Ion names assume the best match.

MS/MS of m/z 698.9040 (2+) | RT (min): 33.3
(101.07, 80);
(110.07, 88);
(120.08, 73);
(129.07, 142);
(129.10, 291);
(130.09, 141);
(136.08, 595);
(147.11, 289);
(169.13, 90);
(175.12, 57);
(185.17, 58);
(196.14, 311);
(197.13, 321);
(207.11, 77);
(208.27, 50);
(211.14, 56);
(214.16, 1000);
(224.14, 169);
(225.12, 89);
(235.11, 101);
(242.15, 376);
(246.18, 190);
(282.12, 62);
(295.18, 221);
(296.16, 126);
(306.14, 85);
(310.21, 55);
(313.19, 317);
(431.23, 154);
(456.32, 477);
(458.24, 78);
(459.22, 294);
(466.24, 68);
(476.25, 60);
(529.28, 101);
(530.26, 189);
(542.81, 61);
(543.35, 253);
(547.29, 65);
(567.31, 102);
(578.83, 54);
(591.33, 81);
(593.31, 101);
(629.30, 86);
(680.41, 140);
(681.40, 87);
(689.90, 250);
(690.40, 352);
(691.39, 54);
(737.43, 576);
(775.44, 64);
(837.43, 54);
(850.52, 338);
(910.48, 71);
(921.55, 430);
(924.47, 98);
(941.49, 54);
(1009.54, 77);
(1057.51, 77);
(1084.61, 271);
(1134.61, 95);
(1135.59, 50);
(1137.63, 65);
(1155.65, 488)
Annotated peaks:
| m/z | ion |
|---|---|
| 147.11 | y1 +K |
| 246.18 | y2 +V |
| 456.32 | y4 +PL |
| 543.35 | y5 +S |
| 680.41 | y6 +H |
| 737.43 | y7 +G |
| 850.52 | y8 +I |
| 921.55 | y9 +A |
| 1084.61 | y10 +Y |
| 542.81 | y10++ |
| 1155.65 | y11 +A |
| 242.15 | b2 +QI |
| 313.19 | b3 +A |
| 476.25 | b4 +Y |
| 547.29 | b5 +A |
| 941.49 | b9 |
| 129.10 | y1-H2O |
| 130.09 | y1-NH3 |
| 1137.63 | y11-H2O |
| 224.14 | b2-H2O |
| 225.12 | b2-NH3 |
| 295.18 | b3-H2O |
| 296.16 | b3-NH3 |
| 458.24 | b4-H2O |
| 459.22 | b4-NH3 |
| 529.28 | b5-H2O |
| 530.26 | b5-NH3 |
| 837.43 | b8-NH3 |
| 567.31 | b11-H2O++ |
| 101.07 | a1 |
| 214.16 | a2 |
| 689.90 | p-H2O++ |
| 207.11 | internal AY-CO |
| 211.14 | internal PL |
| 235.11 | internal AY |
| 282.12 | internal GHS |
| 306.14 | internal AYA |
| 310.21 | internal PLV |
| 110.07 | immonium H |
| 136.08 | immonium Y |
| 690.40 | p-H2O++ 13C |
Likeliest peptide: QIAYAIGHSPLVK
Posterior probability: 99%
Not ruled out: n/a
Matched intensity: 80% | Residues whose order the peaks leave open: Q1-I2, P10-L11

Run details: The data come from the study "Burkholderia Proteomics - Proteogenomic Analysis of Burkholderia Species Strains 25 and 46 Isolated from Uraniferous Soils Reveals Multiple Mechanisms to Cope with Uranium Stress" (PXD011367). Taxon: Burkholderia sp. H5.7(2011). Sample details: strain: SRS-46; genome: SAMN08567954; material: cells; treatment: untreated (no uranium); dose: 0 µM uranium; time: 1 day; medium: 4 M medium with 0.04% yeast extract. Digestion: trypsin. The peptides were measured on Q Exactive.